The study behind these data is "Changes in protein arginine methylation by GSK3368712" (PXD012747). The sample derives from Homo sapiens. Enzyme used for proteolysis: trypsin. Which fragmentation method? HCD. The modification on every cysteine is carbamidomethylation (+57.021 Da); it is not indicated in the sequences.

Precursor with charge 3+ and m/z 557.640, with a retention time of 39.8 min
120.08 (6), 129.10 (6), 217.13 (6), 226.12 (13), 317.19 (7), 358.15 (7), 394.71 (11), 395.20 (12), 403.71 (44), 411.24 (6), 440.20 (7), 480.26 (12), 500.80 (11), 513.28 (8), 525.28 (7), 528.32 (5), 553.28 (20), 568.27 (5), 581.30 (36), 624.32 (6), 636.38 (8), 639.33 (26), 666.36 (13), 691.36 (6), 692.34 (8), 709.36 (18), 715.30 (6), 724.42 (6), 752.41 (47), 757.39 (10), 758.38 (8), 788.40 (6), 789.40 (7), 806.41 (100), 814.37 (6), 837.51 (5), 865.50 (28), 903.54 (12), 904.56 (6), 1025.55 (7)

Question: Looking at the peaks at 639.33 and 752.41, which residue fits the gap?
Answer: The separation is 113.08, consistent with leucine or isoleucine (L/I) at residue mass 113.08.

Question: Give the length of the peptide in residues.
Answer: The peptide has 16 residues.

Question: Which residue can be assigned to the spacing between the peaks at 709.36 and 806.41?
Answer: Gap of 97.05 observed, consistent with residue mass 97.05 for proline (P).

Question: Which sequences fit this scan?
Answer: KAPGGPMLLPQTYGAR[Methyl] [0.99]

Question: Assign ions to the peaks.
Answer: 317.19 y3 | 480.26 y4 | 581.30 y5 | 709.36 y6 | 806.41 y7 | 403.71 y7²⁺ | 411.24 b5 | 639.33 b7 | 752.41 b8 | 865.50 b9 | 691.36 y6-H2O | 692.34 y6-NH3 | 788.40 y7-H2O | 394.71 y7-H2O²⁺ | 395.20 y7-NH3²⁺ | 724.42 a8 | 226.12 int(PQ) | 440.20 int(PGGPM) | 553.28 int(PGGPML)

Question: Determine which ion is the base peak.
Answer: The ion y7 accounts for m/z 806.41: the last 7 residues (PQTYGAR), charge 1+.

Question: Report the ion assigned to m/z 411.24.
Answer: Assignment for m/z 411.24: b5, i.e. the first 5 residues (KAPGG), charge 1+.